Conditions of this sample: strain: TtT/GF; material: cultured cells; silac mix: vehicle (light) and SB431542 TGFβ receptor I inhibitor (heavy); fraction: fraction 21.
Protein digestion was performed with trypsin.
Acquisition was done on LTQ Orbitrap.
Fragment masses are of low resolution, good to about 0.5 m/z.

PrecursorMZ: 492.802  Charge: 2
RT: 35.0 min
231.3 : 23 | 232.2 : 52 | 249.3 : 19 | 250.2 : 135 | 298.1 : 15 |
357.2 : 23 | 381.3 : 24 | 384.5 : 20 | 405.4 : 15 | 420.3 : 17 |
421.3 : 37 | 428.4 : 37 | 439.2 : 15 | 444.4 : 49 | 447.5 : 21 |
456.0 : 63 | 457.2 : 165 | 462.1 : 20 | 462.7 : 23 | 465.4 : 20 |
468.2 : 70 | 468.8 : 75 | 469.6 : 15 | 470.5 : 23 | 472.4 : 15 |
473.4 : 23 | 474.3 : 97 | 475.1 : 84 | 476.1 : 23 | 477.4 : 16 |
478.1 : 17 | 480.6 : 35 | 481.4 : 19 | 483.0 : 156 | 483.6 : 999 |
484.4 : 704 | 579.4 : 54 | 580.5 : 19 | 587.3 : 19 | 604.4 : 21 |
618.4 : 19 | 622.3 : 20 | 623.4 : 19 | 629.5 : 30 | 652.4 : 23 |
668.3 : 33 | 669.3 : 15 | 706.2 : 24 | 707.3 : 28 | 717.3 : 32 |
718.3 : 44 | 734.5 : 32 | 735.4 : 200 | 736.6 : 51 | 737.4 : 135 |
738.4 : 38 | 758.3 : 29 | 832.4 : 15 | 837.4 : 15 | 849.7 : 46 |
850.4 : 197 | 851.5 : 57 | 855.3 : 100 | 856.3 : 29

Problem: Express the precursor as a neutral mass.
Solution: Taking the proton mass 1.00728 off the m/z and then multiplying by 2 gives 983.589 Da.

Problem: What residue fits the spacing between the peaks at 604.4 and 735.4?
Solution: A gap of 131.0 fits methionine (M), residue mass 131.0.

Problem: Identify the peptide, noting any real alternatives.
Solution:
1) K[+6.0201]INELMPK[+6.0201] | 99%

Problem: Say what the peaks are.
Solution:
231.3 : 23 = unknown | 232.2 : 52 = y2-18 | 249.3 : 19 = unknown | 250.2 : 135 = y2 | 298.1 : 15 = unknown |
357.2 : 23 = unknown | 381.3 : 24 = y3 | 384.5 : 20 = unknown | 405.4 : 15 = unknown | 420.3 : 17 = unknown |
421.3 : 37 = unknown | 428.4 : 37 = unknown | 439.2 : 15 = unknown | 444.4 : 49 = unknown | 447.5 : 21 = unknown |
456.0 : 63 = unknown | 457.2 : 165 = unknown | 462.1 : 20 = unknown | 462.7 : 23 = unknown | 465.4 : 20 = unknown |
468.2 : 70 = unknown | 468.8 : 75 = unknown | 469.6 : 15 = unknown | 470.5 : 23 = unknown | 472.4 : 15 = unknown |
473.4 : 23 = unknown | 474.3 : 97 = b4-17 | 475.1 : 84 = unknown | 476.1 : 23 = unknown | 477.4 : 16 = unknown |
478.1 : 17 = unknown | 480.6 : 35 = unknown | 481.4 : 19 = unknown | 483.0 : 156 = unknown | 483.6 : 999 = prec-18(2+) |
484.4 : 704 = unknown | 579.4 : 54 = unknown | 580.5 : 19 = unknown | 587.3 : 19 = unknown | 604.4 : 21 = b5 |
618.4 : 19 = unknown | 622.3 : 20 = unknown | 623.4 : 19 = unknown | 629.5 : 30 = unknown | 652.4 : 23 = unknown |
668.3 : 33 = unknown | 669.3 : 15 = unknown | 706.2 : 24 = unknown | 707.3 : 28 = unknown | 717.3 : 32 = b6-18 |
718.3 : 44 = b6-17 | 734.5 : 32 = unknown | 735.4 : 200 = b6 | 736.6 : 51 = b6 isotope | 737.4 : 135 = y6 |
738.4 : 38 = y6 isotope | 758.3 : 29 = unknown | 832.4 : 15 = unknown | 837.4 : 15 = unknown | 849.7 : 46 = unknown |
850.4 : 197 = y7 | 851.5 : 57 = y7 isotope | 855.3 : 100 = unknown | 856.3 : 29 = unknown

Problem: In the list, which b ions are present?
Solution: b5 and b6.

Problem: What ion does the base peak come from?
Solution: The ion prec-18(2+) accounts for m/z 483.6: the whole peptide after loss of water.

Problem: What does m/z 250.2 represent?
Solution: Assignment for m/z 250.2: y2, i.e. the last 2 residues (PK), charge 1+.

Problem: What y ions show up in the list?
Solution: y2, y3, y6 and y7.